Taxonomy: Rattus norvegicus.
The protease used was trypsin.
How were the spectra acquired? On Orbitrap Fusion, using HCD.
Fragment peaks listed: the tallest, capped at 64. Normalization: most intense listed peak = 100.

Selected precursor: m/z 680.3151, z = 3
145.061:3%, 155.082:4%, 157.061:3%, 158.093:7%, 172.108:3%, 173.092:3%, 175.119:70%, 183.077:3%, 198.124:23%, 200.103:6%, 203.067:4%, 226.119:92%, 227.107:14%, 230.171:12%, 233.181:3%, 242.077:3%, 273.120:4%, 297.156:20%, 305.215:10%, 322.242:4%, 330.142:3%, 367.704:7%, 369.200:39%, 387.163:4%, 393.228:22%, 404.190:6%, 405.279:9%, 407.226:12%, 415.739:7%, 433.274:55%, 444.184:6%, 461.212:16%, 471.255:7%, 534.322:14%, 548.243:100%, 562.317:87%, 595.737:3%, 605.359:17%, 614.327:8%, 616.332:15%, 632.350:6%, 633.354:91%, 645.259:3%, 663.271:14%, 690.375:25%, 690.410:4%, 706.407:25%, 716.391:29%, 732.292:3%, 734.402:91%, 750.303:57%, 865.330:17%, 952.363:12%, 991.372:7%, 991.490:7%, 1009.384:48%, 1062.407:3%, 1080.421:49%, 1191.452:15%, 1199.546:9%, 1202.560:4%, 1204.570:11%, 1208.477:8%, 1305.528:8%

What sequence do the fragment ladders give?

A neutral mass of 2037.923 Da follows from the precursor at m/z 680.3151 with charge 3+.

The y series is read from the C-terminus and starts from water plus a proton (19.018):
y1 175.119: +156.101 = R
y? 404.190: +229.071 = a gap that may be D + N (this step gives no order)
y? 461.212: +57.022 = G
y? 548.243: +87.031 = S
y? 663.271: +115.028 = D
y? 750.303: +87.032 = S
y? 865.330: +115.027 = D
y? 952.363: +87.033 = S
y? 1009.384: +57.021 = G
y? 1080.421: +71.037 = A
y? 1208.477: +128.056 = Q
y? 1305.528: +97.051 = P
Difference between MH+ and the last y ion: 733.40 = a gap of unknown composition

Start at 1.007 (a proton) and follow the b series from the N-terminus:
b1 433.274: +432.267 = Q with the terminal +304.21
b2 562.317: +129.043 = E
b3 633.354: +71.037 = A
b4 734.402: +101.048 = T

Putting the steps together: [+304.2071]-QEATPQAGSDSDSG[229.071 Da]R. This is not a full sequence.

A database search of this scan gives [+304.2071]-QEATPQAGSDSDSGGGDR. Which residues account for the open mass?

GGD accounts for the 229.071 gap (calc. 229.070).
Calculated mass 2037.916 Da; observed 2037.923 Da.

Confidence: 99%
What each peak is:
y6	548.24
int PQ	226.12
b3	633.35
b4	734.40
b2	562.32
y1	175.12
y8	750.30
b1	433.27
y12	1080.42
y11	1009.38
b4-18	716.39
a4	706.41
int PQ-28	198.12
int PQA	297.16
a3	605.36
y9	865.33
y5	461.21
b3-17	616.33
y13-17	1191.45
y7	663.27
a2	534.32
y10	952.36
whole tag	305.22
a1	405.28
y13	1208.48
y14	1305.53
y1-17	158.09
y11-18	991.37
y5-17	444.18
int QA	200.10
y4	404.19
int SD	203.07
y2-17	273.12
int AT-18	155.08
y4-17	387.16
y8-18	732.29
y7-18	645.26
int QA-28	172.11
y12-18	1062.41
int GS	145.06
y13-18^2	595.74
int AT	173.09
y3-17	330.14